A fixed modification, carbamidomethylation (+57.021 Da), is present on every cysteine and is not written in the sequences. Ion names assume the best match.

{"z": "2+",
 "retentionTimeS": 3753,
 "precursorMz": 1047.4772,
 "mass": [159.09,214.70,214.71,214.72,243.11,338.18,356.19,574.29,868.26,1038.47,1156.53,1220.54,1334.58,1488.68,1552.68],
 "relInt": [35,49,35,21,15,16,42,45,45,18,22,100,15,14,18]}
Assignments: 159.09: imm. W | 243.11: b2 | 338.18: b3-H2O | 356.19: b3 | 574.29: y5 | 1038.47: prec-H2O++ | 1156.53: y12-CH4SO | 1220.54: y12 | 1334.58: y13 | 1488.68: y15-CH4SO | 1552.68: y15
Putative peptide: QNLWFANPGGSNSM(ox)PSQSR
How sure: very likely
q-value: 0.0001
Residues whose order the peaks leave open: Q1-N2, F5-A6, P8-M14, P15-R19

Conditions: The biological source of the sample is Mus musculus. Recorded for this sample: strain: mHippoE-2; material: hippocampal cell line lysate; extract: RNA pulldown, streptavidin-agarose, biotin elution. The proteins were cleaved with trypsin. Acquisition was done on Q Exactive HF.